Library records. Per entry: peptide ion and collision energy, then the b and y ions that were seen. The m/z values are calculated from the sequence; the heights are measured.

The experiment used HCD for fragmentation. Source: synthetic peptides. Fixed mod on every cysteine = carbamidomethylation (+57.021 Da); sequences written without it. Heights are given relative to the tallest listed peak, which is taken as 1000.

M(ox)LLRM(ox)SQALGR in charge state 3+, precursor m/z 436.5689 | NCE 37
(175.119 858) (y1), (232.140 524) (y2), (261.127 98) (b2), (265.660 21) (b4(2+))
(345.224 654) (y3), (374.211 57) (b3), (416.262 1000) (y4), (467.748 109) (y8(2+))
(524.290 174) (y9(2+)), (530.312 61) (b4), (544.320 253) (y5), (580.832 33) (y10(2+))
(631.352 328) (y6), (778.388 27) (y7)

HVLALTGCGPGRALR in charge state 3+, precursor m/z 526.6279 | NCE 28
(175.119 30) (y1), (237.135 245) (b2), (288.203 5) (y2), (350.219 20) (b3)
(421.256 18) (b4), (443.737 3) (y8(2+)), (472.248 12) (y9(2+)), (522.772 45) (y10(2+))
(534.340 9) (b5), (579.314 57) (y11(2+)), (610.322 4) (b12(2+)), (614.833 166) (y12(2+))
(645.840 5) (b13(2+)), (671.375 1000) (y13(2+)), (702.382 9) (b14(2+)), (720.909 214) (y14(2+))
(852.440 4) (b8)

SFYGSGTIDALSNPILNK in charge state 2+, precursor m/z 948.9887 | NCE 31
(147.113 117) (y1), (235.108 502) (b2), (261.156 446) (y2), (374.240 433) (y3)
(398.171 56) (b3), (455.193 63) (b4), (487.324 57) (y4), (542.225 32) (b5)
(584.377 1000) (y5), (698.420 248) (y6), (700.294 52) (b7), (785.452 477) (y7)
(831.938 29) (y16(2+)), (898.536 227) (y8), (969.573 275) (y9), (1084.600 569) (y10)
(1197.684 269) (y11), (1298.731 111) (y12), (1355.753 196) (y13), (1442.785 93) (y14)
(1499.806 205) (y15), (1662.870 40) (y16)

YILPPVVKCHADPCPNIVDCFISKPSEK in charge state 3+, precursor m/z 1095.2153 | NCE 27
(147.113 11) (y1), (277.155 155) (b2), (390.239 20) (b3), (460.240 54) (y4)
(588.335 16) (y5), (675.367 30) (y6), (817.416 48) (y14(2+)), (825.910 14) (b14(2+))
(935.520 14) (y8), (945.958 107) (y16(2+)), (1037.534 17) (b18(2+)), (1095.048 535) (b19(2+))
(1095.550 1000) (y9), (1107.520 12) (y19(2+)), (1210.577 45) (y10), (1251.582 22) (y21(2+))
(1309.646 28) (y11), (1393.730 43) (b12), (1399.177 41) (y24(2+)), (1447.703 139) (y25(2+))
(1504.246 20) (y26(2+)), (1504.745 48) (b26(2+)), (1633.825 22) (y14), (1890.909 22) (y16)

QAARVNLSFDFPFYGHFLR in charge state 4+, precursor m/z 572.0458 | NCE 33
(136.074 473) (imm(Y)), (175.119 200) (y1), (200.103 19) (b2), (218.139 56) (y3(2+))
(286.669 152) (y4(2+)), (288.203 95) (y2), (315.180 105) (y5(2+)), (320.680 21) (b6(2+))
(346.184 71) (y8(3+)), (395.206 15) (y9(3+)), (396.711 169) (y6(2+)), (420.738 15) (b8(2+))
(435.271 216) (y3), (470.245 126) (y7(2+)), (518.772 1000) (y8(2+)), (551.786 47) (b10(2+))
(572.330 721) (y4), (592.306 279) (y9(2+)), (625.320 14) (b11(2+)), (629.352 812) (y5)
(640.353 126) (b6), (649.819 60) (y10(2+)), (723.354 38) (y11(2+)), (753.437 48) (b7)
(766.870 23) (y12(2+)), (792.415 841) (y6), (840.469 36) (b8), (939.484 499) (y7)
(1036.536 645) (y8), (1102.564 50) (b10), (1183.605 45) (y9), (1298.632 17) (y10)

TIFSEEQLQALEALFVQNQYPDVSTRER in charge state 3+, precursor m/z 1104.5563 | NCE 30
(175.119 408) (y1), (215.139 1000) (b2), (561.781 226) (y9(2+)), (747.411 578) (y6)
(869.929 230) (y14(2+)), (926.471 422) (y15(2+)), (961.990 352) (y16(2+)), (1026.511 363) (y17(2+))
(1083.053 562) (y18(2+)), (1118.572 977) (y19(2+)), (1182.601 691) (y20(2+)), (1239.143 668) (y21(2+))
(1303.172 454) (y22(2+)), (1367.693 393) (y23(2+)), (1432.215 284) (y24(2+)), (1475.731 654) (y25(2+))
(1549.265 425) (y26(2+))

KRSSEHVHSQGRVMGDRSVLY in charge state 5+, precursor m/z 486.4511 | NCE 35
(182.081 1000) (y1), (285.203 9) (b2), (295.165 36) (y2), (321.170 12) (b8(3+))
(350.181 13) (b9(3+)), (363.188 169) (b6(2+)), (394.234 11) (y3), (405.211 17) (y7(2+))
(412.722 125) (b7(2+)), (460.907 10) (y12(3+)), (481.252 93) (b8(2+)), (524.768 18) (b9(2+))
(535.604 21) (y14(3+)), (588.310 69) (b5), (588.797 13) (b10(2+)), (597.960 16) (b16(3+))
(614.313 20) (y16(3+)), (626.827 45) (y11(2+)), (690.856 23) (y12(2+)), (712.028 16) (b19(3+))
(725.369 37) (b6), (734.372 55) (y13(2+)), (802.902 15) (y14(2+)), (824.437 28) (b7)